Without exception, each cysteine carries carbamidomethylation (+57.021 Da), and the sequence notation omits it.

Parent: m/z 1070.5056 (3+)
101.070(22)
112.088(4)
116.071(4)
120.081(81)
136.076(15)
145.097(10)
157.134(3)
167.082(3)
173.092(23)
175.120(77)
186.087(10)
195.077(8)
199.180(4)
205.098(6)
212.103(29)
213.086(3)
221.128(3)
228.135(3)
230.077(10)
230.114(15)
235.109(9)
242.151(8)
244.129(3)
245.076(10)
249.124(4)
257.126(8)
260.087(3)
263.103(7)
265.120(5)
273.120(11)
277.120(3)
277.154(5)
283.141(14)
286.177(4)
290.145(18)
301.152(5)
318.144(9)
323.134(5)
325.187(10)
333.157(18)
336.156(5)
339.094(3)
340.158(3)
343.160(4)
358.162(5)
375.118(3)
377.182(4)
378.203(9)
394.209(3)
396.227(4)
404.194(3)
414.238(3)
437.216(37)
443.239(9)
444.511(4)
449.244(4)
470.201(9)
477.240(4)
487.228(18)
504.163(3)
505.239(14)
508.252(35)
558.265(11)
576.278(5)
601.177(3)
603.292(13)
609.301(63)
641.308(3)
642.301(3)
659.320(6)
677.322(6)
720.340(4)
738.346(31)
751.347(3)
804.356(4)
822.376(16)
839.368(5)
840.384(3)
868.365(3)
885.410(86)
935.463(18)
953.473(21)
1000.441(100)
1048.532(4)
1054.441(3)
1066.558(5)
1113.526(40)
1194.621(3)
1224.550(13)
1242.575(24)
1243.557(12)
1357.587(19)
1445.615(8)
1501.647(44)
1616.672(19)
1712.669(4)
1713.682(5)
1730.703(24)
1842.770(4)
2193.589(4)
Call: ATFGQATYLIQTALNDGSDELDFETAFDR
Reliability: probable
Not ruled out: ATGFQATYLIQTALNDGSDELDFETAFDR (unlikely)
Molecular formula: C141H209N35O51 | Share of listed intensity explained: 87% | Protein: Uncharacterized protein (HMPREF9195_02278, A0AA87TE09) | Position in protein: 35-63 | Measured neutral mass: 3208.495 Da | Order taken from the database: A1-T2, F3-G4, T12-L14, G17-S18
Peak assignments (best match): {"y8+": 1000.441, "y7+": 885.410, "imm. F": 120.081, "y1+": 175.120, "y5+": 609.301, "y13+": 1501.647, "y9+": 1113.526, "y3+": 437.216, "y4+": 508.252, "y6+": 738.346, "internal QT-H2O": 212.103, "y15+": 1730.703, "y10+": 1242.575, "b2+": 173.092, "imm. Q": 101.070, "b9+": 953.473, "y11+": 1357.587, "y14+": 1616.672, "y2+": 290.145, "b5-H2O+": 487.228, "b9-H2O+": 935.463, "internal FGQ": 333.157, "b8-H2O+": 822.376, "internal QT": 230.114, "imm. Y": 136.076, "b5+": 505.239, "internal QAT-H2O": 283.141, "y10-H2O+": 1224.550, "b6-H2O+": 558.265, "y2-NH3+": 273.120, "internal ND": 230.077, "a2+": 145.097, "internal GQ": 186.087, "internal DE": 245.076, "internal DF-CO": 235.109, "internal ATY-H2O": 318.144, "internal TYL": 378.203, "internal IQ": 242.151, "internal GQA": 257.126, "internal DF": 263.103, "b7-H2O+": 659.320, "internal FG": 205.098, "b7+": 677.322, "internal YL": 277.154, "internal DEL": 358.162, "internal QAT": 301.152, "internal ATY": 336.156, "y15-NH3+": 1713.682, "internal TY": 265.120, "b10+": 1066.558, "b6+": 576.278, "internal LND": 343.160, "imm. R-NH3": 112.088, "y6-H2O+": 720.340, "internal TF": 249.124, "internal TAL": 286.177, "b4+": 377.182, "internal LN": 228.135, "internal DGS": 260.087, "b8+": 840.384, "internal IQTA": 414.238, "internal FGQA": 404.194, "b11+": 1194.621, "internal TF-CO": 221.128, "internal DGSD": 375.118, "internal FE": 277.120}

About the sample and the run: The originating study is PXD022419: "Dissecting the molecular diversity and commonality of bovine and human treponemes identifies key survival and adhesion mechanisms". Sample conditions: material: cell pellet. Digest: trypsin. Instrument used: Q Exactive.